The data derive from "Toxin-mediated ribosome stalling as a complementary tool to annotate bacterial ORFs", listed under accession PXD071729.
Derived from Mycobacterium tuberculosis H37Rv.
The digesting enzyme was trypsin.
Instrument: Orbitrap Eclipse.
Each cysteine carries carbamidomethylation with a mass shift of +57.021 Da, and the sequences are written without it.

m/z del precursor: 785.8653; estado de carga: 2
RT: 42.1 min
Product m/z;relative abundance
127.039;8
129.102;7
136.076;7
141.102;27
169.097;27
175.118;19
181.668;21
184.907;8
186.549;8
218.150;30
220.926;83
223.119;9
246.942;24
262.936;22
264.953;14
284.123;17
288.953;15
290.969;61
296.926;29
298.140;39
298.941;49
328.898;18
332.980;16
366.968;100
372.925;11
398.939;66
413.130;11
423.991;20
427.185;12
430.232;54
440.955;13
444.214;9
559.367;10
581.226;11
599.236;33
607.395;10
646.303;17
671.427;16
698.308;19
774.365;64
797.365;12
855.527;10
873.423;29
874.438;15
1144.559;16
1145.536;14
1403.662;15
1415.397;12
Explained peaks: {"218.15": "y(2)+", "430.23": "y(4)+", "646.30": "y(6)+", "774.37": "y(8)+", "873.42": "y(9)+", "1144.56": "y(12)+", "169.10": "b(2)+", "298.14": "b(3)+", "427.19": "b(4)+", "599.24": "b(6)+", "698.31": "b(7)+", "797.37": "b(8)+", "129.10": "y(1)-H2O+", "581.23": "b(6)-H2O+", "141.10": "a(2)+", "284.12": "int. PDA"}
Best candidate: PAEEGDVVGASEPDAK
Confidence in the match: 99%
Formula: C65H103N17O28 | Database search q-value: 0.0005 | Measured neutral mass: 1569.716 Da | Residues whose order the peaks leave open: P1-A2, G5-D6, G9-A10, S11-E12, P13-D14, A15-K16